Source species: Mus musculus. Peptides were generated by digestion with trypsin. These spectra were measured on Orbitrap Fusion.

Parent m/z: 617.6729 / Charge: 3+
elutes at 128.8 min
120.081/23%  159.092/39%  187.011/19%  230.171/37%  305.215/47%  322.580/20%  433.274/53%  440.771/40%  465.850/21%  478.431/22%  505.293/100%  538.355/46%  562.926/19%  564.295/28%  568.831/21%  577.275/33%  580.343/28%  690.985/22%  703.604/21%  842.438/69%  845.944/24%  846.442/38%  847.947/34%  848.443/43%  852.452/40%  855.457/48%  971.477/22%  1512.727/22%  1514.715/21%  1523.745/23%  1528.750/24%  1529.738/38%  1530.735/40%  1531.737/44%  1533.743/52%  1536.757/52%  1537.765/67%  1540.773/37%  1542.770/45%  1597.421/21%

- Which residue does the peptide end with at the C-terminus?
  Lysine, K.

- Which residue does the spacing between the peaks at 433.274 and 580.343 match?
  The distance between the peaks is 147.069, which fits the residue mass of phenylalanine (F), 147.068.

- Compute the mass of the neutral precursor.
  The m/z less the proton mass (1.00728), all multiplied by 3, is 1849.997 Da.

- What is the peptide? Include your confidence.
  [+304.2071]-QFFDERWSK[+304.2071]
Chance of being right: 99%

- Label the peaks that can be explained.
  505.293 [y5^2+], 842.438 [b4], 433.274 [b1], 305.215 [cleaved tag], 538.355 [y2], 440.771 [y4^2+], 159.092 [Imm-W], 564.295 [b6^2+], 580.343 [b2], 120.081 [Imm-F], 971.477 [b5]

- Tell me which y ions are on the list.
  y2, y4 and y5.